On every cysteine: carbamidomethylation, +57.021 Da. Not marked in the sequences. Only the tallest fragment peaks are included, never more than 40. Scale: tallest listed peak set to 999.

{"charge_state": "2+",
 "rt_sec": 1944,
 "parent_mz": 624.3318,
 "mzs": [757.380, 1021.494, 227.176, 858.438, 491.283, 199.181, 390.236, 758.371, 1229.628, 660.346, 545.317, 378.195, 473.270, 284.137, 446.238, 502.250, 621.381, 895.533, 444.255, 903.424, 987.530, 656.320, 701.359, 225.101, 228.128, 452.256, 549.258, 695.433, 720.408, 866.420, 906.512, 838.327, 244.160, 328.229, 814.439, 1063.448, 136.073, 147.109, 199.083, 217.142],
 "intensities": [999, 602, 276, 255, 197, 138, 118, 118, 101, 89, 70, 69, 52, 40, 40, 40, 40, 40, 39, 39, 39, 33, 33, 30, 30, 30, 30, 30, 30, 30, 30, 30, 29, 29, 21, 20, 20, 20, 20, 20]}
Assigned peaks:
444.255  y4
757.380  y7 +PDT
858.438  y8 +T
1021.494  y9 +Y
227.176  b2 +IL
390.236  b3 +Y
491.283  b4 +T
502.250  y9-H2O^2
473.270  b4-H2O
199.181  a2
Candidates, best first:
- ILYTPDTPATR | good
Mods: none
Theoretical neutral mass: 1246.6558 Da
Precursor error: -5.4 ppm
Explained intensity: 69%
Cleavages seen: 4 of 10
Measured neutral mass: 1246.649 Da
Order not fixed by the main ion series: P5-T7, P8-R11

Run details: The enzyme used for digestion was trypsin.